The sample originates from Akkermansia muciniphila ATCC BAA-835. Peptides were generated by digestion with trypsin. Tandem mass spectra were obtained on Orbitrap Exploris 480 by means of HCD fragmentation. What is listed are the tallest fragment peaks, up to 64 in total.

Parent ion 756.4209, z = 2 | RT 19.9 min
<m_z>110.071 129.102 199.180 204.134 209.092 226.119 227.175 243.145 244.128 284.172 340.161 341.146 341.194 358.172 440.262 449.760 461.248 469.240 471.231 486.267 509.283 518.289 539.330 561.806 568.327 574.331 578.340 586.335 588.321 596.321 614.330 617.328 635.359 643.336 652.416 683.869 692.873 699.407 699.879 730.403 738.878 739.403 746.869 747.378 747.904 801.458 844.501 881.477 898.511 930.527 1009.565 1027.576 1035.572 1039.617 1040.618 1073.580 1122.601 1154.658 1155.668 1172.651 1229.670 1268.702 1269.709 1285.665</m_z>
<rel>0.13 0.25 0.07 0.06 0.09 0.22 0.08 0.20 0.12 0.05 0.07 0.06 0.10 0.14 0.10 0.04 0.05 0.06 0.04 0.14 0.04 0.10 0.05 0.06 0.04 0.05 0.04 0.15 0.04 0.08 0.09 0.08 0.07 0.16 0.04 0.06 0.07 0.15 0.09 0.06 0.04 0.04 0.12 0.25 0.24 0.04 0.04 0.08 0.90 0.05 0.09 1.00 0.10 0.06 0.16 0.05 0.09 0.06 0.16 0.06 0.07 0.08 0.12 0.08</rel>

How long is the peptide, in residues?
Peptide length = 13 residues.

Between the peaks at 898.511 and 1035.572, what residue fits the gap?
Taking the difference yields 137.061, in agreement with histidine (H), residue mass 137.059.

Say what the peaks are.
461.25 y4, 574.33 y5 +L, 801.46 y7 +QV, 898.51 y8 +P, 449.76 y8^2, 1035.57 y9 +H, 518.29 y9^2, 1122.60 y10 +S, 561.81 y10^2, 1285.67 y11 +Y, 643.34 y11^2, 699.88 y12^2 +L, 227.18 b2 +IL, 614.33 b5 +YSH, 881.48 y8-NH3, 509.28 y9-H2O^2, 596.32 b5-H2O, 199.18 a2, 586.34 a5, 747.90 p-NH3^2, 110.07 imm H

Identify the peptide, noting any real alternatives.
* ILYSHPQVLGQTR	99%
Probably co-isolated: DKNKPFMLVVGHK, charge 2, m/z 756.92; its peaks: 244.13 b2, 284.17 y2, 341.19 y3, 358.17 b3, 440.26 y4, 486.27 b4, 539.33 y5, 652.42 y6, 930.53 y8, 1027.58 y9, 1073.58 b9, 1155.67 y10, 1172.65 b10, 1229.67 b11, 1269.71 y11